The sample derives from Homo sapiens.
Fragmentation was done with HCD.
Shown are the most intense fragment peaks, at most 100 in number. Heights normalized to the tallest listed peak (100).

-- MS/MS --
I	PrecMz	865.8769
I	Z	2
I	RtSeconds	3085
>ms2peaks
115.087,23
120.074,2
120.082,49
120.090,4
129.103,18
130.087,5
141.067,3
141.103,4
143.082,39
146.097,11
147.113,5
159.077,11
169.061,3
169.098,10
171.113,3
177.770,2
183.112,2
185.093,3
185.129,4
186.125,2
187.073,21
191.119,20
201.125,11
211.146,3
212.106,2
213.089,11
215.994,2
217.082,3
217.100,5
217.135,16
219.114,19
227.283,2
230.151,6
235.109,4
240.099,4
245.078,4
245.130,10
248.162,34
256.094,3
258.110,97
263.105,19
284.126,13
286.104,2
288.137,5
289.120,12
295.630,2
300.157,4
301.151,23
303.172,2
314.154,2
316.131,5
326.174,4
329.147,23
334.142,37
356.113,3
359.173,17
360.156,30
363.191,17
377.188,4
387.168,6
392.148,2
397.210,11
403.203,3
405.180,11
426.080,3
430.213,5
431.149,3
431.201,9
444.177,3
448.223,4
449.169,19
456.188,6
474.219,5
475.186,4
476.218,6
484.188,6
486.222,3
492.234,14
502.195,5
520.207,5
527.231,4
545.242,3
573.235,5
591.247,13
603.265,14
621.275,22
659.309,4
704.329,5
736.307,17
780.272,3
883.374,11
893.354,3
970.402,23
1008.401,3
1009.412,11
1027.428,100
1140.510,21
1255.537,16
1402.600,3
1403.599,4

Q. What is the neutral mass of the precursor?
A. 1729.739 Da, found by subtracting 1.00728 from the m/z and multiplying the difference by 2.

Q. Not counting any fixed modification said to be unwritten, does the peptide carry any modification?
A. No, none to report.

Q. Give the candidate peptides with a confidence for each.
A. AADAFDIGSFDEEDTK, probability 99%

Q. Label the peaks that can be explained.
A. y1 (147.113), y2 (248.162), y3 (363.191), y4 (492.234), y5 (621.275), y6 (736.307), y7 (883.374), y8 (970.402), y9 (1027.428), y10 (1140.510), y11 (1255.537), y12 (1402.600), b2 (143.082), b3 (258.110), b4 (329.147), b5 (476.218), b6 (591.247), b7 (704.329), y1-H2O (129.103), y1-NH3 (130.087), y2-H2O (230.151), y4-H2O (474.219), y5-H2O (603.265), y9-H2O (1009.412), b3-H2O (240.099), b6-H2O (573.235), a2 (115.087), a4 (301.151), a5 (448.223), internal AD-CO (159.077), internal IG (171.113), internal AD (187.073), internal AF-CO (191.119), internal DT (217.082), internal SF-H2O (217.100), internal AF (219.114), internal SF (235.109), internal DE (245.078), internal FD (263.105), internal DAF (334.142), internal FDE (392.148), internal ADAF (405.180), internal DAFD (449.169), imm F (120.082), y12 M+1 (1403.599)

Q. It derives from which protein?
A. Beta-adrenergic receptor kinase 1 (GRK2, P25098), residues 479 to 494; the same sequence is also encoded elsewhere (other genes: 1).

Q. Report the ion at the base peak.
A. Identity of m/z 1027.428: y9 - the last 9 residues (GSFDEEDTK), charge 1+.

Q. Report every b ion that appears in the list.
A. b2, b3, b4, b5, b6 and b7.

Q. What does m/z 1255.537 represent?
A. m/z: 1255.537 | Ion: y11 | Description: the last 11 residues (DIGSFDEEDTK), charge 1+